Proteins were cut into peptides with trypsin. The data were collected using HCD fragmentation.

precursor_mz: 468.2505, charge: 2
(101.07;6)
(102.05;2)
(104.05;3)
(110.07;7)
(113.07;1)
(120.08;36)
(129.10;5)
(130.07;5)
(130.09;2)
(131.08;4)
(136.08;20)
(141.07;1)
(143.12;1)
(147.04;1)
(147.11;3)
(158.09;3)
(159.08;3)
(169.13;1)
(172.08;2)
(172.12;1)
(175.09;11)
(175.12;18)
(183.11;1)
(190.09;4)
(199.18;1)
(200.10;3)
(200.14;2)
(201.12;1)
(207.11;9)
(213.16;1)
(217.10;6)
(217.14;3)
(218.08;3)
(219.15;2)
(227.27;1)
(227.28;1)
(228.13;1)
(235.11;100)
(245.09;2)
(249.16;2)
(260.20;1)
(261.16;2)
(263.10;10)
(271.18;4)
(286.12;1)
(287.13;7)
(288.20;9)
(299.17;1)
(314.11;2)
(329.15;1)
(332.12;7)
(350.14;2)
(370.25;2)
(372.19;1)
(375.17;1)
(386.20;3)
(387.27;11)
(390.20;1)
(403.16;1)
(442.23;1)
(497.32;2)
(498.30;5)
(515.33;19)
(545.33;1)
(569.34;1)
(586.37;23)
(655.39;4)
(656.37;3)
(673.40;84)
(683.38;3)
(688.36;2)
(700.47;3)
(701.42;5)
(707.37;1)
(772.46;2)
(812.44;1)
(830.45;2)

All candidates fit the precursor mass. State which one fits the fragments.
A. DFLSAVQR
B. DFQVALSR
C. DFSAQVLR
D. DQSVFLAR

C. Matched ions (b and y): 3 for A, 3 for B, 8 for C and 1 for D.

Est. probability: 99%
Peak annotations: {"101.07": "imm(Q)", "120.08": "imm(F)", "131.08": "int SA-CO", "141.07": "int SA-H2O", "158.09": "y1-NH3", "159.08": "int SA", "175.12": "y1", "200.10": "int AQ", "200.14": "int QV-CO", "213.16": "int VL", "228.13": "int QV", "235.11": "a2", "245.09": "b2-H2O", "263.10": "b2", "271.18": "y2-NH3", "287.13": "int SAQ", "288.20": "y2", "299.17": "int AQV", "332.12": "b3-H2O", "350.14": "b3", "370.25": "y3-NH3", "386.20": "int SAQV", "387.27": "y3", "403.16": "b4-H2O", "497.32": "y4-H2O", "498.30": "y4-NH3", "515.33": "y4", "569.34": "y5-NH3", "586.37": "y5", "655.39": "y6-H2O", "656.37": "y6-NH3", "673.40": "y6"}